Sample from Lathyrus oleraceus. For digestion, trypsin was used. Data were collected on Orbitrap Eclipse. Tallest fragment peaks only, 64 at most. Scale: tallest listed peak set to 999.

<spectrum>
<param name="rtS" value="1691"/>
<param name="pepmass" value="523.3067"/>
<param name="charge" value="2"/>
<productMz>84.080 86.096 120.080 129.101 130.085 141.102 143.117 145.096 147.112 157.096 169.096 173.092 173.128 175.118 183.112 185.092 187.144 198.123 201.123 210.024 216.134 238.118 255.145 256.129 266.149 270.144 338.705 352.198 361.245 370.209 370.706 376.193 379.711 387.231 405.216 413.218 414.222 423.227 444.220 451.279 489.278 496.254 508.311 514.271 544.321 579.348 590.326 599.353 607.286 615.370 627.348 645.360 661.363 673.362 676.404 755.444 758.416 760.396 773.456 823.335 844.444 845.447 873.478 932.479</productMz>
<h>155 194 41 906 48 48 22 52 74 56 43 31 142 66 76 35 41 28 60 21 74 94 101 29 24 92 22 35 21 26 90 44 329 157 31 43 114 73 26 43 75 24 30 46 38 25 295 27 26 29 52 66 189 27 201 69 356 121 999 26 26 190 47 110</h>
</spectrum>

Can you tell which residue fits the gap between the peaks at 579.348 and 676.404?
The gap amounts to 97.056; the matching residue is proline (P) at residue mass 97.053.

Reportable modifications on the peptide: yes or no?
None to report.

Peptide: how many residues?
Its length is 10 residues.

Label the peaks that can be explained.
147.112 [y1 +K], 361.245 [y3 +TL], 508.311 [y4 +F], 579.348 [y5 +A], 676.404 [y6 +P], 338.705 [y6++], 773.456 [y7 +P], 387.231 [y7++], 451.279 [y8++ +K], 370.209 [b4], 129.101 [y1-H2O], 130.085 [y1-NH3], 755.444 [y7-H2O], 255.145 [b3-H2O], 256.129 [b3-NH3], 352.198 [b4-H2O], 266.149 [PPA internal], 413.218 [PPAF internal], 627.348 [PPAFTL internal], 84.080 [K-NH3 immonium], 86.096 [L/I immonium], 120.080 [F immonium]

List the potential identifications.
GSKPPAFTLK [near certain, 99%]

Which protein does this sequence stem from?
Peroxiredoxin Q, chloroplastic (KIW84_040684, A0A9D5AKE0, Pisum sativum), residues 79 to 88.